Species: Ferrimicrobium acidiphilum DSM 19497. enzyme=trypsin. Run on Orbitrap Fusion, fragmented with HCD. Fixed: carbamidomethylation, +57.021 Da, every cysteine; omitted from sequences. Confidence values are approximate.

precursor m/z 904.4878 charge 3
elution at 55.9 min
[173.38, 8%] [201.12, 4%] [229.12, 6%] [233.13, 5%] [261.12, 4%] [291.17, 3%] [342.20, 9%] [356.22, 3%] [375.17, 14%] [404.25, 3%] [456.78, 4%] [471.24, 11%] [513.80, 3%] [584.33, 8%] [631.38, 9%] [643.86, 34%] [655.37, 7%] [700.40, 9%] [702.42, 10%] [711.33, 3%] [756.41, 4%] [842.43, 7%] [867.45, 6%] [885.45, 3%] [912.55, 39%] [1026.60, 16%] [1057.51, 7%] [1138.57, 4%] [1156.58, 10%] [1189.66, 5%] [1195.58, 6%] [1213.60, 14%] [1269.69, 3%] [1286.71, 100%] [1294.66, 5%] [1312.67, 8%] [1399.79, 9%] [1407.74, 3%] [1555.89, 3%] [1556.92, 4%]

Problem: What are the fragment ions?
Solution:
291.17 → y3 +SGK
404.25 → y4 +L
631.38 → y7 +GGL
702.42 → y8 +A
912.55 → y10 +PI
456.78 → y10++
1026.60 → y11 +N
513.80 → y11++
1189.66 → y12 +Y
1286.71 → y13 +P
643.86 → y13++
1399.79 → y14 +I
700.40 → y14++
1555.89 → y16 +GV
229.12 → b2 +DL
342.20 → b3 +L
471.24 → b4 +E
584.33 → b5 +L
655.37 → b6 +A
756.41 → b7 +T
885.45 → b8 +E
1057.51 → b10 +DG
1156.58 → b11 +V
1213.60 → b12 +G
1312.67 → b13 +V
1269.69 → y13-NH3
867.45 → b8-H2O
1138.57 → b11-H2O
1195.58 → b12-H2O
1294.66 → b13-H2O
1407.74 → b14-H2O
201.12 → a2
233.13 → PY-CO internal
261.12 → PY internal
356.22 → LLE internal
375.17 → PYN internal

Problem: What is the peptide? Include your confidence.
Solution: DLLELATEDGVGVIPYNPIAGGLLSGK - very high, 99%

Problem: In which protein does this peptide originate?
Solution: L-glyceraldehyde 3-phosphate reductase (gpr3, A0A0D8FSN1), residues 197 to 223.